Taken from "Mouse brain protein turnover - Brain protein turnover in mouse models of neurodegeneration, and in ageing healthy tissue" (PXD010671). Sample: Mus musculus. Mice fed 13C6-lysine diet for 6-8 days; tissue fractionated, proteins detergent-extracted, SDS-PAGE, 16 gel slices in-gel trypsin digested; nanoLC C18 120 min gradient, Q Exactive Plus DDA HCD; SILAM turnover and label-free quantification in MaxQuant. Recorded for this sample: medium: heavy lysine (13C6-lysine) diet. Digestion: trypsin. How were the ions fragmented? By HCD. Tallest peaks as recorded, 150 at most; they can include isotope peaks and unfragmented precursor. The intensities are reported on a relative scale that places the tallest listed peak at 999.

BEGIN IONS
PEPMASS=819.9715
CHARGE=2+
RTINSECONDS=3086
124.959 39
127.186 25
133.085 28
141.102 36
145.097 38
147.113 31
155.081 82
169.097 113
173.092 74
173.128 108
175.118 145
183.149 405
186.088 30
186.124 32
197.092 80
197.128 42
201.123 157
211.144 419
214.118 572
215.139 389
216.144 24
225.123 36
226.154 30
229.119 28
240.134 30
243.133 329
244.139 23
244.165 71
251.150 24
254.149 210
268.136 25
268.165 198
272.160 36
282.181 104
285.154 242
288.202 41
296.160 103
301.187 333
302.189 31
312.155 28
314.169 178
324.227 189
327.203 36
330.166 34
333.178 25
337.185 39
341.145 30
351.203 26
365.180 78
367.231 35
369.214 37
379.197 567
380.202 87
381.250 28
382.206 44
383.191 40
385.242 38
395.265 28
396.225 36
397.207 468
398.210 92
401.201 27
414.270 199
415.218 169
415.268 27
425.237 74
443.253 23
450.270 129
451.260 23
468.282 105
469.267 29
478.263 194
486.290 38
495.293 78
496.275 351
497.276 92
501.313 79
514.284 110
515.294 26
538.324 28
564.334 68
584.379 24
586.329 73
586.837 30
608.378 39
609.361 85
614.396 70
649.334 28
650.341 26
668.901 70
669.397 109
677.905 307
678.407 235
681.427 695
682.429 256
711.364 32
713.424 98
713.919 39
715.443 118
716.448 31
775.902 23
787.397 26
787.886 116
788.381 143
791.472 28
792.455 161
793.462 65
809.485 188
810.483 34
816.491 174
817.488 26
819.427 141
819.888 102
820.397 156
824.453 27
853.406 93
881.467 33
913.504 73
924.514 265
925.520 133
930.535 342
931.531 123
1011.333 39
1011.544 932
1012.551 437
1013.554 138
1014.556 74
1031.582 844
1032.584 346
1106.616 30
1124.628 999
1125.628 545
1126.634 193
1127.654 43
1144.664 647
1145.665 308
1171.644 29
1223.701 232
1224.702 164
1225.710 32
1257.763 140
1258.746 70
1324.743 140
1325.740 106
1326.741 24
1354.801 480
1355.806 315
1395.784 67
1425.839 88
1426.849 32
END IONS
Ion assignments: 175.118: y1, 186.124: a2, 197.092: b2-NH3, 214.118: b2, 282.181: internal API, 285.154: b3, 288.202: y2, 324.227: internal PIL, 327.203: internal LNV, 365.180: b4-NH3, 382.206: b4, 395.265: internal APIL, 396.225: internal NAPI, 478.263: b5-NH3, 495.293: b5, 501.313: y4, 608.378: b6, 614.396: y5, 668.901: y12-H2O++, 669.397: y12-NH3++, 677.905: y12++, 678.407: y12++ 13C, 713.424: y13++, 713.919: y13++ 13C, 715.443: y6, 716.448: y6 13C, 816.491: y7, 817.488: y7 13C, 913.504: y8-NH3, 924.514: b9, 925.520: b9 13C, 930.535: y8, 931.531: y8 13C, 1031.582: y9, 1032.584: y9 13C, 1144.664: y10, 1145.665: y10 13C, 1354.801: y12, 1355.806: y12 13C, 1425.839: y13, 1426.849: y13 13C
ID: VNAPILTNTTLNVIR
Probability: 90%
Mods: none
Calculated monoisotopic mass: 1637.9465 Da
Error: -11.0 ppm
Cleavages seen: 12 of 14
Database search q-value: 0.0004
From protein: Syndetin (Vps50, Q8CI71)
Position in protein: 602-616
Taxon: Mus musculus
Observed mass: 1637.928 Da
Probable second peptide in the scan: ELATVLSDQPGLLGPK [z=2] - 147.113: y1, 243.133: b2, 244.165: y2, 301.187: y3, 314.169: b3, 414.270: y4, 415.218: b4, 514.284: b5, 584.379: y6, 681.427: y7, 809.485: y8, 1011.544: y10, 1124.628: y11, 1223.701: y12, 1324.743: y13, 1395.784: y14